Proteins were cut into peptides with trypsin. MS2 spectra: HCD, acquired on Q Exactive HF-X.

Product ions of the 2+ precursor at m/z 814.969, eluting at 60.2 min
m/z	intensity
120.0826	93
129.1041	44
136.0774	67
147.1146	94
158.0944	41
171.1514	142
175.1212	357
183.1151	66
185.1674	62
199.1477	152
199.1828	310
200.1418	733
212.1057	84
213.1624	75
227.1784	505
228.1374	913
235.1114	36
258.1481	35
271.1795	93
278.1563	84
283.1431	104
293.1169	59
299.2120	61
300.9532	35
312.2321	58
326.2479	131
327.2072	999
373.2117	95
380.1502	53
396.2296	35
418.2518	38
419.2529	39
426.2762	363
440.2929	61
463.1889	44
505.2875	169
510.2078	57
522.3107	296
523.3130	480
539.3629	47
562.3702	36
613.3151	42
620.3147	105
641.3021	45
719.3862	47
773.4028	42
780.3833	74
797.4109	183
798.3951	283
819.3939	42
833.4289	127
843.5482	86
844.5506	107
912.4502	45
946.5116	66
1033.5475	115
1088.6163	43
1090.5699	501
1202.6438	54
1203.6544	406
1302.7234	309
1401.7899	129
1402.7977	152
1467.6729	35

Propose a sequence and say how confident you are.
1. NIVVLGSLNVDNIMK	secure

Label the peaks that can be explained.
129.1041: y1-H2O
147.1146: y1
171.1514: internal-VV-CO
185.1674: internal-IV-CO
199.1477: internal-VV
200.1418: a2
213.1624: internal-IV
228.1374: b2
258.1481: internal-LGS
278.1563: y2
299.2120: a3
312.2321: internal-IVV
327.2072: b3
426.2762: b4
505.2875: y4
539.3629: b5
620.3147: y5
719.3862: y6
833.4289: y7
946.5116: y8
1033.5475: y9
1090.5699: y10
1203.6544: y11
1302.7234: y12
1401.7899: y13
1402.7977: y13+i

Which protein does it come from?
Ribokinase (rbsK, A0AB35G193, Leuconostoc gelidum), residues 4 to 18; the same sequence is also encoded elsewhere (other genes: 1).